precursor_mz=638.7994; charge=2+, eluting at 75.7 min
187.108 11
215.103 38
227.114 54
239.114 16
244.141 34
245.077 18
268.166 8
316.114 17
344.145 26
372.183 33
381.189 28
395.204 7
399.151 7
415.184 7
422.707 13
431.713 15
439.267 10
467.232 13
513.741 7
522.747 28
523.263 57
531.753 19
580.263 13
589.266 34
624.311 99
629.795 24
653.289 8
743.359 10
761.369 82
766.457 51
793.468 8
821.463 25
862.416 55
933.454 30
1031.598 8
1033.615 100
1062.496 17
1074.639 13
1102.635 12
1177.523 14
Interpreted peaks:
- a(2), 187.108
- b(2), 215.103
- internal-TH, 239.114
- internal-DE, 245.077
- internal-DEA, 316.114
- b(3), 344.145
- y(7)-H2O++, 372.183
- y(7)++, 381.189
- b(4), 415.184
- y(8)-H2O++, 422.707
- y(8)++, 431.713
- y(9)++, 467.232
- y(10)-H2O++, 522.747
- y(5), 523.263
- y(10)++, 531.753
- y(11)-H2O++, 580.263
- y(11)++, 589.266
- y(6), 624.311
- precursor-H2O++, 629.795
- b(6), 653.289
- y(7)-H2O, 743.359
- y(7), 761.369
- y(8), 862.416
- y(9), 933.454
- y(10), 1062.496
- y(11), 1177.523
ID: VDEATHTGSFGR (secure)
Modified residues: none | Theoretical neutral mass: 1275.5844 Da | Matched intensity: 68% | Backbone bonds with an ion: 7 of 11 | Taxon: Chlorobaculum tepidum | Cleavage: one end was not made by the enzyme

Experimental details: Source species: Chlorobaculum tepidum TLS. The sample: material: whole cell lysate; time: 20 hours post incubation. The digesting enzyme was trypsin. Fragmentation used: HCD.